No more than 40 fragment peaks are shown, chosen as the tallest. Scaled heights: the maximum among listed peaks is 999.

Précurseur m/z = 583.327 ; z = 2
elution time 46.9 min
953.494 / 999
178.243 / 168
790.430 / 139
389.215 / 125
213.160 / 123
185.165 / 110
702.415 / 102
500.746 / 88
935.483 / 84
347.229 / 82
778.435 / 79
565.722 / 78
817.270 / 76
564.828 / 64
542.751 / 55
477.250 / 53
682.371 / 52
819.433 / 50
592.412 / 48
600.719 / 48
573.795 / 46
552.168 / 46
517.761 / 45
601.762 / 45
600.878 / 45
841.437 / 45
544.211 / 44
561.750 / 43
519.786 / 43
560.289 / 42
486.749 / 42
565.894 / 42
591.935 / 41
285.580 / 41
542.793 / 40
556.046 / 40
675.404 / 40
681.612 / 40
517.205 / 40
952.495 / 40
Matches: {"IVYDTGGLSIK": 0.90}
Chemical formula: C53H88N12O17 | Explained intensity: 47% | Bonds covered: 4 of 10 | Residues the ladder does not order: I1-V2, T5-L8, S9-K11
Assignments: 953.49: y9, 790.43: y8, 213.16: b2, 185.17: a2, 935.48: y9-H2O, 347.23: y3, 477.25: y9^2, 675.40: y7

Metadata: The sample originates from Homo sapiens. HLA class I immunoaffinity purification with pan-HLA antibody W6/32 from CD34-enriched progenitor cells; peptides separated on 25 cm PepMap nano-LC column, 90 min gradient, Orbitrap Fusion Lumos, data-dependent top-speed CID, m/z 400–650. The samples were not digested with a protease. Dissociation method: CID.